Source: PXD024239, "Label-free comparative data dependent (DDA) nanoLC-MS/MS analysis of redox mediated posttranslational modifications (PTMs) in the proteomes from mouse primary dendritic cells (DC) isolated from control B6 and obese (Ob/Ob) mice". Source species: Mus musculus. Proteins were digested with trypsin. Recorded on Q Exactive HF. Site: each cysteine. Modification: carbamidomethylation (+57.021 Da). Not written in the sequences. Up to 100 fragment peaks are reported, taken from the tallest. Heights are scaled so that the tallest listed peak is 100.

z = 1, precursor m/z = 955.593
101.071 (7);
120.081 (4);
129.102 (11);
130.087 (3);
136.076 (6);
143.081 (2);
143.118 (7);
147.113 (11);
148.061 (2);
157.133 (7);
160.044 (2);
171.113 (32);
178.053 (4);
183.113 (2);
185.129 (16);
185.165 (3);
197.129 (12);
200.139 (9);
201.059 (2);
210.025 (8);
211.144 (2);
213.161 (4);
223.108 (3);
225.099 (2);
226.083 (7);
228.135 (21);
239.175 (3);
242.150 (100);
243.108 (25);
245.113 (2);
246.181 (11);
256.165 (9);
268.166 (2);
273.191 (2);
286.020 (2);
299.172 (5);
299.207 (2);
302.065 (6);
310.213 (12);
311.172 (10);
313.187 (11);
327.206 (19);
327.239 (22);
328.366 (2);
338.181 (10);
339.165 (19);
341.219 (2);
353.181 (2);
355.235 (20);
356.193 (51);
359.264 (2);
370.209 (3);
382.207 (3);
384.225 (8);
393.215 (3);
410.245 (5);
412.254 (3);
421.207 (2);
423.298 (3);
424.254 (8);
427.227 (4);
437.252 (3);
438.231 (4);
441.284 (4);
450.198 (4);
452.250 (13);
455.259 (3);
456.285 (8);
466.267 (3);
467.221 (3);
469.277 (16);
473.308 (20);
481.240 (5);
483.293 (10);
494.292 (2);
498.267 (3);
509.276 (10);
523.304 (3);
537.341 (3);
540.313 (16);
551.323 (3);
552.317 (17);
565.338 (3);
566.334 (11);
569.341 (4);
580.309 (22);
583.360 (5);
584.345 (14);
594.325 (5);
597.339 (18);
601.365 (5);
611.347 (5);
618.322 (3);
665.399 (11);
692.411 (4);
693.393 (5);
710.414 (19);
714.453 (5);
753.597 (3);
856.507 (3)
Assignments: 147.113 y1 | 246.181 y2 | 359.264 y3 | 473.308 y4 | 601.365 y5 | 714.453 y6 | 171.113 b2 | 242.150 b3 | 355.235 b4 | 483.293 b5 | 597.339 b6 | 710.414 b7 | 129.102 y1-H2O | 456.285 y4-NH3 | 584.345 y5-NH3 | 466.267 b5-NH3 | 580.309 b6-NH3 | 692.411 b7-H2O | 693.393 b7-NH3 | 143.118 a2 | 327.239 a4 | 569.341 a6 | 256.165 int. AAL | 313.187 int. ALQ | 356.193 int. LQN | 384.225 int. AALQ | 427.227 int. ALQN | 455.259 int. QNLV | 469.277 int. LQNL | 101.071 immonium Q
Assignment: VAALQNLVK 99%
Modified residues: none
Chemical formula: C43H78N12O12
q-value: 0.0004
Species: Mus musculus
Measured neutral mass: 954.586 Da